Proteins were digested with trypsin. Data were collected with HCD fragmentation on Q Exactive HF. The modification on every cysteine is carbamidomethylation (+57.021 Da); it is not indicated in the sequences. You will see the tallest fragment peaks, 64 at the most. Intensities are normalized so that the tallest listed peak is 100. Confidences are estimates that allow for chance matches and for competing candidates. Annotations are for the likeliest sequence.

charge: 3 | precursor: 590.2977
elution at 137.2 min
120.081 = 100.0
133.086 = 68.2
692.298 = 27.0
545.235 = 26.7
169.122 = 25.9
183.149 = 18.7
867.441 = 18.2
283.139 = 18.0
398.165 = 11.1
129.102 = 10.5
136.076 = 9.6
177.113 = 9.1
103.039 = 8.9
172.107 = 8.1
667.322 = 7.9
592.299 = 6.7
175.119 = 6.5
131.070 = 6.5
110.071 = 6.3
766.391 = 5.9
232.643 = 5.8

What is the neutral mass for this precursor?
Multiplying (m/z − 1.00728) by 3 gives a neutral mass of 1767.871 Da.

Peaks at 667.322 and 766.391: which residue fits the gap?
Delta = 99.069; match: valine (V) (residue mass 99.068).

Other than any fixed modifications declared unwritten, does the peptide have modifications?
No, none to report.

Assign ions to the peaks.
120.081 is imm(F) | 129.102 is y1-H2O | 136.076 is imm(Y) | 283.139 is b3 | 398.165 is b4 | 545.235 is b5 | 667.322 is y5 | 692.298 is b6 | 766.391 is y6 | 867.441 is y7

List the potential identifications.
{"PGQDFFPLTVDYIEK": "99%"}

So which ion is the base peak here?
The identity of the m/z 120.081 peak is imm(F): the immonium ion of phenylalanine.

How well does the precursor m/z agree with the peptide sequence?
The calculated value is m/z 590.2979, and the resulting error is -0.4 ppm.

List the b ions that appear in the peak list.
b3, b4, b5 and b6.

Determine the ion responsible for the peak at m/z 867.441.
m/z 867.441, ion y7, the last 7 residues (TVDYIEK), charge 1+.